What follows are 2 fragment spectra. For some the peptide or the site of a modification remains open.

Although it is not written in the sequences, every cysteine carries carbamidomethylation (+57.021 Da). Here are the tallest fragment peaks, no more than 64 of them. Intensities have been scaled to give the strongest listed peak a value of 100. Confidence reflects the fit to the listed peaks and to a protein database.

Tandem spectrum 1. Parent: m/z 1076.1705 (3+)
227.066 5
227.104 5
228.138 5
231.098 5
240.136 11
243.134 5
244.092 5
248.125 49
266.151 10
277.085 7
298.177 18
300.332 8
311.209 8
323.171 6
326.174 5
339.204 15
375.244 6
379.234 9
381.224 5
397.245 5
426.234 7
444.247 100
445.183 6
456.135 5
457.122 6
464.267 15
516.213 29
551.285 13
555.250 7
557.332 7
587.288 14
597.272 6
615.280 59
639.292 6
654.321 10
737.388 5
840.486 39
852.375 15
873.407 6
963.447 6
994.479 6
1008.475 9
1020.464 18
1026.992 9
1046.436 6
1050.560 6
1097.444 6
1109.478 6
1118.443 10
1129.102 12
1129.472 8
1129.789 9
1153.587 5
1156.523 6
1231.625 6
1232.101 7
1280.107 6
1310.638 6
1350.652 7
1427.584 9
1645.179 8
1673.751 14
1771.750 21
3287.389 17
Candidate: M[Oxidation]EPAAVPPQAMNSGS[Phospho]PAPQSNQVPVSLPVTQ picked at isotope +1
Chance of being right: 55%
Other possibilities: M[Oxidation]EPAAVPPQAMNSGSPAPQS[Phospho]NQVPVSLPVTQ picked at isotope +1 (20%); M[Oxidation]EPAAVPPQAMNS[Phospho]GSPAPQSNQVPVSLPVTQ picked at isotope +1 (15%)
The peaks do not settle the modification site.
Assigned peaks, taking the likeliest candidate: internal EP = 227.104 | y2-NH3 = 231.098 | internal PAA = 240.136 | y2 = 248.125 | internal PAP = 266.151 | b2 = 277.085 | internal SLP = 298.177 | internal PPQ = 323.171 | internal PAAV = 339.204 | internal PVSL = 397.245 | y4-H2O = 426.234 | y4 = 444.247 | b5 = 516.213 | b6-CH4SO = 551.285 | internal PQSNQ = 555.250 | y5 = 557.332 | a6 = 587.288 | b6-H2O = 597.272 | b6 = 615.280 | internal PPQAMN = 639.292 | internal PQSNQV = 654.321 | y8 = 840.486 | b10 = 1008.475

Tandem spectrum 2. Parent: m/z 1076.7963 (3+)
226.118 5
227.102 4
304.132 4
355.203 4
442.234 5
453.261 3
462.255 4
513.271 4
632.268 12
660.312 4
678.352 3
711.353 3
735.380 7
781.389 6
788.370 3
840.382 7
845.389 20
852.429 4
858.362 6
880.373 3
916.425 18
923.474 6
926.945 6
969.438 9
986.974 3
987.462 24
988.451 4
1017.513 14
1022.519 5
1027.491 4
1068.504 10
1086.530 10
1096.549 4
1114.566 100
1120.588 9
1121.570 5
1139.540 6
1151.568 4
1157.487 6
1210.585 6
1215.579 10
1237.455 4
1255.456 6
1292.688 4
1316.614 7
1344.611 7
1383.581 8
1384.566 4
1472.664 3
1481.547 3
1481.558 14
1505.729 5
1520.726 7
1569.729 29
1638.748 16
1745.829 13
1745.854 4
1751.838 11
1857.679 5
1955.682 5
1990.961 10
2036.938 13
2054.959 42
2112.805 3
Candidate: RHS[Phospho]VSEMTSCPEPQGFSDPPGQGPTGTFR picked at isotope +2
Chance of being right: 55%
Other possibilities: RHSVS[Phospho]EMTSCPEPQGFSDPPGQGPTGTFR picked at isotope +2 (15%); RHSVSEMT[Phospho]SCPEPQGFSDPPGQGPTGTFR picked at isotope +2 (10%)
The peaks do not settle the modification site.
Assigned peaks, taking the likeliest candidate: b4-H3PO4 = 462.255 | internal PQGFSD = 632.268 | y6 = 678.352 | y7 = 735.380 | y10 = 1017.513 | y11-H2O = 1096.549 | y11 = 1114.566 | b10-H3PO4 = 1157.487 | b10-H2O = 1237.455 | b10 = 1255.456 | y13 = 1316.614 | b12-H3PO4 = 1383.581 | b12 = 1481.558 | y15 = 1520.726 | y17 = 1745.829 | b18 = 2112.805

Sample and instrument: Sampled organism(s): Homo sapiens. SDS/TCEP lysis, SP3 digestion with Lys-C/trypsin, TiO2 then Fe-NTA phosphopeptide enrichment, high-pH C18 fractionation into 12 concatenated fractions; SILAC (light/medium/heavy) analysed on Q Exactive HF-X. Cleaved with trypsin. Run on Q Exactive HF-X. Where isotope peaks gave a fragment's charge, it was converted to its singly charged m/z.